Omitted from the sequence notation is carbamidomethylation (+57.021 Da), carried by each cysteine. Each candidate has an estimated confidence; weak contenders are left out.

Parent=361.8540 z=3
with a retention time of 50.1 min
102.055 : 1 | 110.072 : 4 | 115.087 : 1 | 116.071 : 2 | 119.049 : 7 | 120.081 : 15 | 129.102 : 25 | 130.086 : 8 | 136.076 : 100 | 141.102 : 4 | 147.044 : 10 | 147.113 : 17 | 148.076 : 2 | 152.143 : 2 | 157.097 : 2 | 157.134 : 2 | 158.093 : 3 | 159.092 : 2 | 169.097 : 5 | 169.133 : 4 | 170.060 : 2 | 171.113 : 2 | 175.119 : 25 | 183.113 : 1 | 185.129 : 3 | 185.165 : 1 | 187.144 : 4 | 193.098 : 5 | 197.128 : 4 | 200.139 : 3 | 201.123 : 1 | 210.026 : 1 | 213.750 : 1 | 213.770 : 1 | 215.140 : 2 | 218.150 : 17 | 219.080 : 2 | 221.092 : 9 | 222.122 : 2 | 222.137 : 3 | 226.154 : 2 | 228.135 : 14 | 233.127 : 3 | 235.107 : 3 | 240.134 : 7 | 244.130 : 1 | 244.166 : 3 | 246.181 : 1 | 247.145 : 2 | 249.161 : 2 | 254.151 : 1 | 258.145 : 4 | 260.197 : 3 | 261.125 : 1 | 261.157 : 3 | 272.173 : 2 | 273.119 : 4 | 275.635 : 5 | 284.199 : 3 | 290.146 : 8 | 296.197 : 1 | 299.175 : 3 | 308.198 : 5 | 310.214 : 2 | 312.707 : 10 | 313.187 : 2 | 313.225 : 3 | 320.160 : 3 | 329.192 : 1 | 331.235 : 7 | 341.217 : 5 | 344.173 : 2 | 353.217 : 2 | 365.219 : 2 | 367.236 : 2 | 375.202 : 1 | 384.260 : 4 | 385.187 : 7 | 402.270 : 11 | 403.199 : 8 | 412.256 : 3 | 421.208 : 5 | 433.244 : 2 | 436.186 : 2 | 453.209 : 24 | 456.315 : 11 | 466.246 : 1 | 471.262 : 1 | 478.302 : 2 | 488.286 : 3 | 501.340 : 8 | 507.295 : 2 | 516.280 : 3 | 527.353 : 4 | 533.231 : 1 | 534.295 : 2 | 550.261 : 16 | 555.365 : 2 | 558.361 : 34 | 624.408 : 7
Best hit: EKYLPYDR
ID confidence: near certain, 99%
Molecular formula: C50H74N12O15 | Monoisotopic mass: 1082.5397 Da | Precursor mass error: +0.5 ppm | Bonds covered: 6 of 7 | Neutral mass: 1082.540 Da
Peaks accounted for:
102.055,a1
136.076,Y immonium
158.093,y1-NH3
175.119,y1
240.134,b2-H2O
258.145,b2
273.119,y2-NH3
275.635,y4^2
290.146,y2
403.199,b3-H2O
421.208,b3
436.186,y3-NH3
453.209,y3
516.280,b4-H2O
533.231,y4-NH3
534.295,b4
550.261,y4

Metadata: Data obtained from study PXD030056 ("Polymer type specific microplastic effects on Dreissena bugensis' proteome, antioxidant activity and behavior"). The analysed material came from Dreissena rostriformis bugensis. Conditions of this sample: material: digestive gland. Peptides were generated by digestion with trypsin. MS/MS acquired on Q Exactive HF-X.